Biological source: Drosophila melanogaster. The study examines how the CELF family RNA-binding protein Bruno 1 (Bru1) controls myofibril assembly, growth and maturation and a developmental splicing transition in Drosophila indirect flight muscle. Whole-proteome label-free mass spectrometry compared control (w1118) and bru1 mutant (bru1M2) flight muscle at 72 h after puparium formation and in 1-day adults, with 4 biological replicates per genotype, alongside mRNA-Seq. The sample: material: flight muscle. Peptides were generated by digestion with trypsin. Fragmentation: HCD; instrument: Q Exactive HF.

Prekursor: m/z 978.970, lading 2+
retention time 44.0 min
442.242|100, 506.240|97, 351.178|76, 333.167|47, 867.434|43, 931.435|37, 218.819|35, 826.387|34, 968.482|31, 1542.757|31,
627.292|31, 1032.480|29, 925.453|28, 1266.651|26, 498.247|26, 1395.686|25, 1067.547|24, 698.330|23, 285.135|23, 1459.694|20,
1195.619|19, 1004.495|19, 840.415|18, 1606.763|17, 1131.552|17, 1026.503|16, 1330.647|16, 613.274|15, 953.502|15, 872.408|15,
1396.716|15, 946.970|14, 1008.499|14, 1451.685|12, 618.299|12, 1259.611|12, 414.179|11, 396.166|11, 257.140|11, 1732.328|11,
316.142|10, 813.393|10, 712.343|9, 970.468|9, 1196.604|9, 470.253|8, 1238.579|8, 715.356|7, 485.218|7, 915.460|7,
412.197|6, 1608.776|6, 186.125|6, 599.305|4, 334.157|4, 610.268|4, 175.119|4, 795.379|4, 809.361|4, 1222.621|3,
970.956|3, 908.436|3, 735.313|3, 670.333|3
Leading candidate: NVHFEAQVTPVNDPSM[+15.9949]R
Probability: 99%
Other possibilities: none
Molecular formula: C83H129N25O28S
Matched intensity: 81%
Bonds covered: 11 of 16
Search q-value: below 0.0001
From protein: Titin (sls, Q9I7U4)
Taxon: Drosophila melanogaster
Measured neutral mass: 1955.925 Da
Assignments:
ion	m/z
y1	175.119
a2	186.125
int(HF-CO)	257.140
int(HF)	285.135
b3-H2O	333.167
b3-NH3	334.157
b3	351.178
int(HFE-H2O)	396.166
int(HFE)	414.179
y4-CH4SO	442.242
a4	470.253
int(HFEA)	485.218
b4	498.247
y4	506.240
b5-NH3	610.268
b5	627.292
a6	670.333
b6	698.330
y6	735.313
y14-NH3++	795.379
b7-NH3	809.361
b7	826.387
y15-CH4SO++	840.415
y8-CH4SO	867.434
y15++	872.408
b8-NH3	908.436
b8	925.453
y8	931.435
prec-CH4SO++	946.970
y9-CH4SO	968.482
b9-H2O	1008.499
b9	1026.503
y9	1032.480
y10-CH4SO	1067.547
y10	1131.552
b11	1222.621
y11	1259.611
y12-CH4SO	1266.651
y12	1330.647
y13-CH4SO	1395.686
b13	1451.685
y13	1459.694
y14-CH4SO	1542.757
y14	1606.763